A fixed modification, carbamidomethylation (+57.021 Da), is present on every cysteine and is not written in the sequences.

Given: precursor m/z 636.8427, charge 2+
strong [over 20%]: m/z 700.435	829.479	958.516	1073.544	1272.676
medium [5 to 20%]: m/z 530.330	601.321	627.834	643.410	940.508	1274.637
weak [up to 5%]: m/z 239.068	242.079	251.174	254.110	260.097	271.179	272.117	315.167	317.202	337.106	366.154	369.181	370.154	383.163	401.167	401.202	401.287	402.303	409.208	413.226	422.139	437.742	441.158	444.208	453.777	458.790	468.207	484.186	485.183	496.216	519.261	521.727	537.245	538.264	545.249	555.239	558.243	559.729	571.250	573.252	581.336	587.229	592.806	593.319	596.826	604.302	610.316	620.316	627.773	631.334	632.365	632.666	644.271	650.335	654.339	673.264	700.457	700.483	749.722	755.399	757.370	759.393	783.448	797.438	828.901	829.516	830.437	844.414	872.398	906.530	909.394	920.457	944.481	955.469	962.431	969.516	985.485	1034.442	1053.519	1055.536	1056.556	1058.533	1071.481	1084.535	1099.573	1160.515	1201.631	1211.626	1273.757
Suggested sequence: AKDEEGLEIIR (99%)
PTMs: none | Monoisotopic mass: 1271.6721 Da | Intensity explained: 68% | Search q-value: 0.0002 | Source protein: Threonine--tRNA ligase (thrS, Q8XE27) | Organism: Escherichia coli | Neutral mass: 1271.671 Da | Specificity: one end was not made by the enzyme | Residues whose order the peaks leave open: I10-R11
Peak identities: 271.179 y2-NH3 | 315.167 b3 | 401.287 y3 | 444.208 b4 | 530.330 y4 | 555.239 b5-H2O | 573.252 b5 | 592.806 y10-NH3++ | 601.321 y10++ | 627.834 precursor-H2O++ | 643.410 y5 | 700.435 y6 | 829.479 y7 | 872.398 b8 | 940.508 y8-H2O | 958.516 y8 | 985.485 b9 | 1055.536 y9-H2O | 1073.544 y9 | 1201.631 y10 | 1272.676 precursor

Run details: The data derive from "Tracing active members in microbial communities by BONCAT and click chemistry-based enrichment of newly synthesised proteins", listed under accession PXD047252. Species in the dataset: Saccharomyces cerevisiae and Escherichia coli str. K-12 substr. W3110. The digest was prepared with trypsin. The data come from Bruker Daltonics timsTOF series.